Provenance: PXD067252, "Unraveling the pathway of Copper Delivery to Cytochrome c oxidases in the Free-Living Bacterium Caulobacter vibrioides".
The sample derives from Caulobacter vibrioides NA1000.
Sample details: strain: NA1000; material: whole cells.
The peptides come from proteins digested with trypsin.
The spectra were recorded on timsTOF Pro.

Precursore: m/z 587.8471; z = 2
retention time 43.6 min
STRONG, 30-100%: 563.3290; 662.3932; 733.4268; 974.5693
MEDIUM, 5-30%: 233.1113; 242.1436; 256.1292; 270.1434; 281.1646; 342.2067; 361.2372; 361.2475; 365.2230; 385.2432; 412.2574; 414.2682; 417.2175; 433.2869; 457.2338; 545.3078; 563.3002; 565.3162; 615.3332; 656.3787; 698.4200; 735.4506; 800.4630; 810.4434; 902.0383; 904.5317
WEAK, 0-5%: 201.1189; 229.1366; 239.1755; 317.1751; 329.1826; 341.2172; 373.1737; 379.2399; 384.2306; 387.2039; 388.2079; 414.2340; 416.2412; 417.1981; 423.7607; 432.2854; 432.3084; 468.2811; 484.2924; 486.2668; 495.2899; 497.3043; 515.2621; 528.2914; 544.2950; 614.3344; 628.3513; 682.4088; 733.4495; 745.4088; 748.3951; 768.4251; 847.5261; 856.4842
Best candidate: SLAGLAVMALTK
Certainty: 99%
Molecular formula: C52H95N13O15S
Backbone bonds with an ion: 7 of 11
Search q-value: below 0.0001
Taxon: Caulobacter vibrioides
Measured neutral mass: 1173.680 Da
Ions assigned:
m/z 733.4268: y7
m/z 974.5693: y10
m/z 662.3932: y6
m/z 563.3290: y5
m/z 414.2682: y4-H2O
m/z 361.2475: y3
m/z 545.3078: y5-H2O
m/z 417.2175: internal-MALT
m/z 423.7607: y8^2
m/z 341.2172: internal-GLAV
m/z 495.2899: b6-H2O
m/z 329.1826: b4
m/z 432.2854: y4